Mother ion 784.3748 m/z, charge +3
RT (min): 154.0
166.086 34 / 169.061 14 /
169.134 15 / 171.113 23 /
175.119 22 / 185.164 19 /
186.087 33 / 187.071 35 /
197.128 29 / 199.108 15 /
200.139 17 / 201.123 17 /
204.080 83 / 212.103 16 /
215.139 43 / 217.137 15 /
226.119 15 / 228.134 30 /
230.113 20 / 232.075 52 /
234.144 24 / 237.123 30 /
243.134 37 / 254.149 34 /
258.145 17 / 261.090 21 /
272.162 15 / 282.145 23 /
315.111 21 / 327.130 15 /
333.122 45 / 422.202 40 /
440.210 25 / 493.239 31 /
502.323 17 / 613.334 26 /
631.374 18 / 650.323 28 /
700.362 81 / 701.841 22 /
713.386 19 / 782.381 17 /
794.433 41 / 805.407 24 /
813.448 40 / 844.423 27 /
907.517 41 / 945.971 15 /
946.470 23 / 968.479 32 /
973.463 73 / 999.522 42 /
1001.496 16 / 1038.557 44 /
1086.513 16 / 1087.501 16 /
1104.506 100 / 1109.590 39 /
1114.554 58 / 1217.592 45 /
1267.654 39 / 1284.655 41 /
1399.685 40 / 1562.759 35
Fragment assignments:
234.144,y2
613.334,y5
700.362,y6
813.448,y7
999.522,y8
1114.554,y9
1284.655,y11
1399.685,y12
1562.759,y13
945.971,y17++
232.075,b2
333.122,b3
315.111,b3-H2O
204.080,a2
254.149,int. TGL-H2O
272.162,int. TGL
946.470,y17++ isotope
Call: C(+57.02)ATQGTGLYDGLDWLSHELSK, probability 99%
PTMs: carbamidomethylation on C1 | Formula: C102H155N27O35S | Calculated mass: 2350.0900 Da | Mass error: +5.4 ppm | Explained intensity: 34% | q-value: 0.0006 | Protein match: ADP-ribosylation factor 5 (Arf5, P84084) | Position in protein: 159-179 | Specificity: one end was not made by the enzyme | Residues whose order the peaks leave open: C1-A2, G5-L8, G11-L12, H17-L19, S20-K21

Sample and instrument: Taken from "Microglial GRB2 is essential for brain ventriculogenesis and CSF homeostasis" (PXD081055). Biological source: Mus musculus. Conditions of this sample: material: whole brain; genotype: microglia-specific Grb2 knockout (Cx3cr1-Cre Grb2 fl/fl); health: hydrocephalus. Peptides were produced with trypsin as the protease. Instrument: Q Exactive Plus; fragmentation: HCD.